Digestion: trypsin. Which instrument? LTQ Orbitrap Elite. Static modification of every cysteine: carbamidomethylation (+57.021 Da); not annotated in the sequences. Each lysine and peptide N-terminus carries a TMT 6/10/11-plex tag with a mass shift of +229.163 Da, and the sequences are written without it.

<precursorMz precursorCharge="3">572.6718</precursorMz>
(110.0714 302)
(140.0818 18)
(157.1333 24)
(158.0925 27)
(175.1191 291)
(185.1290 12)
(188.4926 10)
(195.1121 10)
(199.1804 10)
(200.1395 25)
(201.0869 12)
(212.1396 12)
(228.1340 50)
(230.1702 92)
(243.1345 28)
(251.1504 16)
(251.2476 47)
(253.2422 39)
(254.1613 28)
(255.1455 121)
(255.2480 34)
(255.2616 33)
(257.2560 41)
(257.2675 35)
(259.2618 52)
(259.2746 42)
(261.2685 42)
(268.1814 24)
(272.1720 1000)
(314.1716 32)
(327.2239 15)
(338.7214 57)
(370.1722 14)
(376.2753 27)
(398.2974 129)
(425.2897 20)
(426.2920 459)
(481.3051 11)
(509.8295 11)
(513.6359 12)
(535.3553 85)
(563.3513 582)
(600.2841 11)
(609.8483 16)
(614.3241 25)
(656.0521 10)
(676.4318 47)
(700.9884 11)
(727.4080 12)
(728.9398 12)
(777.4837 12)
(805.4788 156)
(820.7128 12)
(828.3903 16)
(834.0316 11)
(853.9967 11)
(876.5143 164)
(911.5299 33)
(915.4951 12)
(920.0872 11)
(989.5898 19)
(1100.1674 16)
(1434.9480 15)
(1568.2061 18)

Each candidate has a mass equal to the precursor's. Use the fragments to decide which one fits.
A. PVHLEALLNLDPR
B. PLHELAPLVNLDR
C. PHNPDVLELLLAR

The answer is A, PVHLEALLNLDPR. Matching the b and y ions to the spectrum gives 13 for A, 2 for B and 2 for C.

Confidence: 99%
Marked peaks:
- 175.1191: y1
- 272.1720: y2
- 614.3241: y5
- 727.4080: y6
- 911.5299: y8
- 327.2239: b1
- 426.2920: b2
- 563.3513: b3
- 676.4318: b4
- 338.7214: b4²⁺
- 805.4788: b5
- 876.5143: b6
- 989.5898: b7
- 158.0925: y1-NH3
- 254.1613: y2-H2O
- 255.1455: y2-NH3
- 370.1722: y3-NH3
- 398.2974: a2
- 535.3553: a3
- 777.4837: a5
- 157.1333: internal AL-CO
- 185.1290: internal AL
- 200.1395: internal LN-CO
- 201.0869: internal EA
- 228.1340: internal LN
- 243.1345: internal LE
- 251.1504: internal HL
- 314.1716: internal LEA
- 110.0714: immonium H
- 230.1702: cleaved tag